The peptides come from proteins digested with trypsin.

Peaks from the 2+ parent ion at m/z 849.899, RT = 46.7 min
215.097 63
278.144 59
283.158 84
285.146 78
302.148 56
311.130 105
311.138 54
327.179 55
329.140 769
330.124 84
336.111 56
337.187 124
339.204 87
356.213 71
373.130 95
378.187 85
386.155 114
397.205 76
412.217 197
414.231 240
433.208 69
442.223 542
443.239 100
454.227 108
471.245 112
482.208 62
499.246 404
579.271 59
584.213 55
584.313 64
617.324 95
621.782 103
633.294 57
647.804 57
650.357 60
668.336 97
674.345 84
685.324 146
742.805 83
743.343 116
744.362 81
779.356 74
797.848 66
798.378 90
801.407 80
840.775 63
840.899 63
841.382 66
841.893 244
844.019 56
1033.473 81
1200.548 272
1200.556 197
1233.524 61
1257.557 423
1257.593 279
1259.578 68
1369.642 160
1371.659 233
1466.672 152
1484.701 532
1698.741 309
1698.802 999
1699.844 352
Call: DVNIGPAENDGPELMK - probable
Formula: C71H115N19O27S | Calculated monoisotopic mass: 1697.7931 Da | Share of listed intensity explained: 37%
Marked peaks: 329.140 b3, 442.223 b4, 1484.701 y14, 499.246 b5, 1257.593 y12, 414.231 a4, 1200.556 y11, 1466.672 y14-18, 617.324 y5, 674.345 y6, 397.205 internal-GPEL, 779.356 b8-17, 841.382 prec-17(2+), 215.097 b2, 840.899 prec-18(2+), 579.271 b6-17, 311.138 b3-18